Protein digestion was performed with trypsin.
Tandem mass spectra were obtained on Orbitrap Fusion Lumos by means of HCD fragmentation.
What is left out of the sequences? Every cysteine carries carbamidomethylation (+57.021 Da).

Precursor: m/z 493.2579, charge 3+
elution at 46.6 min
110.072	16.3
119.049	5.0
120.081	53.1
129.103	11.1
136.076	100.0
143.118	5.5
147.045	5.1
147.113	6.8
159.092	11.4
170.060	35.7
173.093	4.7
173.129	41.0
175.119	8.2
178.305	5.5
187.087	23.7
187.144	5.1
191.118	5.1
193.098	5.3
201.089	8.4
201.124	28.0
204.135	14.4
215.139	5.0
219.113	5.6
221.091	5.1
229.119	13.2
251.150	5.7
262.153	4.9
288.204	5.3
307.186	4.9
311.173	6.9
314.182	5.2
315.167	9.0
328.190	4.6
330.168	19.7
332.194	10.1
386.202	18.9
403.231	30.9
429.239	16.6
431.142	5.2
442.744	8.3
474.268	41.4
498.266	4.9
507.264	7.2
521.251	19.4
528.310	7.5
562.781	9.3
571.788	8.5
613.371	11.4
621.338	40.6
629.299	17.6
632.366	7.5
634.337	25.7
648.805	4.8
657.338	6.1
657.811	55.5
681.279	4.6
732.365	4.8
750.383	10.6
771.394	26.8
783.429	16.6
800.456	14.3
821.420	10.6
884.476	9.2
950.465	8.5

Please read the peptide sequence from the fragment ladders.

The neutral mass is 1476.752 Da for the 3+ precursor at m/z 493.2579.

y ions read from the C-terminal end; the starting point is water plus a proton (19.018):
y1 147.113: +128.095 = K
y2 204.135: +57.022 = G
y3 332.194: +128.059 = Q
y4 403.231: +71.037 = A
y5 474.268: +71.037 = A
y6 621.338: +147.070 = F
y7 750.383: +129.045 = E
y8 821.420: +71.037 = A
y9 950.465: +129.045 = E
Gap from the last y ion to MH+: 527.29 = a gap, left open

b series (read from the N-terminus; start 1.007, a proton):
b2 201.124: +200.117 = a gap that fits L/I + S, or T + V (order open)
b3 330.168: +129.044 = E
b4 429.239: +99.071 = V
b5 528.310: +99.071 = V
b6 657.338: +129.028 = E

These steps get as far as (200.117 Da)EVVEAEFAAQGK, leaving the gaps open.

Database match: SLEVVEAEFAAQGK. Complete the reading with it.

- SL: calculated 200.116, observed 200.117
The peptide's calculated mass is 1476.746 Da.

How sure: 99%
Fragment matches: immonium F 120.081, y1-H2O 129.103, y1 147.113, EA-CO internal 173.093, a2 173.129, FA-CO internal 191.118, EA internal 201.089, b2 201.124, y2 204.135, FA internal 219.113, EV internal 229.119, y6++ 311.173, y3-H2O 314.182, y3-NH3 315.167, EVV internal 328.190, b3 330.168, y3 332.194, y4-NH3 386.202, y4 403.231, b4 429.239, y5 474.268, b5 528.310, y6 621.338, b6 657.338, y7-H2O 732.365, y7 750.383, y8 821.420, y9 950.465
Probable co-eluting peptide: YGDEELHLCVSR/3 at m/z 493.23, with y1 175.119, b2 221.091, y2 262.153, y4 521.251, y5 634.337, y6 771.394, y7 884.476